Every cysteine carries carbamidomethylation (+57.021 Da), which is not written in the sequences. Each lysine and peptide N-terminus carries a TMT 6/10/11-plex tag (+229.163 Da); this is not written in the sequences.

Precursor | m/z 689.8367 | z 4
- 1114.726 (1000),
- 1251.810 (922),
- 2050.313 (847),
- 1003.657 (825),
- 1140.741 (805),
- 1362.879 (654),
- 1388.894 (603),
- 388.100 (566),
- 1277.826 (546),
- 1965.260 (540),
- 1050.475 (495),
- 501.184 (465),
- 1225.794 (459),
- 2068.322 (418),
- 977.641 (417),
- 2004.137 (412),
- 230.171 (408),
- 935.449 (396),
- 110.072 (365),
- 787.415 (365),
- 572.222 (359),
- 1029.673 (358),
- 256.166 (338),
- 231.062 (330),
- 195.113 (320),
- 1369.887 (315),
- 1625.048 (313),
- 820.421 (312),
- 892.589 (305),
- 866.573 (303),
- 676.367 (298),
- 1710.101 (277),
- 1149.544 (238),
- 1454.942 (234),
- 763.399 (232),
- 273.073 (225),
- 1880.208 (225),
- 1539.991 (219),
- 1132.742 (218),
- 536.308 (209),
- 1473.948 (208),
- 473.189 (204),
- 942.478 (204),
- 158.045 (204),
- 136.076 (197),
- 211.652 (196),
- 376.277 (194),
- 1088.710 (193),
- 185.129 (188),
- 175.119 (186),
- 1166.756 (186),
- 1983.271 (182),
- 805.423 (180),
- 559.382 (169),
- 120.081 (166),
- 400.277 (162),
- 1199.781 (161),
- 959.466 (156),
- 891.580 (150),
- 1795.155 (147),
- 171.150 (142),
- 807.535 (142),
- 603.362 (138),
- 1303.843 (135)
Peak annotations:
mz,ion
230.171,whole tag
787.415,y6
942.478,b7
175.119,y1
400.277,b2
Candidate: LGPQDSDPTEANLESADPELCIR, probability 60%
Measured neutral mass: 2755.318 Da

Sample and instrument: The origin of the sample is Homo sapiens. Recorded for this sample: strain: iPSC line with NKX2-1 GFP and SFTPC tdTomato reporters; material: iPSC-derived alveolar epithelial type 2 cells; genotype: doxycycline-inducible KRAS G12D in AAVS1; extract: whole proteome; tmt mix: doxycycline vs vehicle. Protease used: trypsin. Mass spectrometer: Q Exactive HF-X. Fragment m/z values are singly charged equivalents where a charge could be assigned, and as recorded otherwise.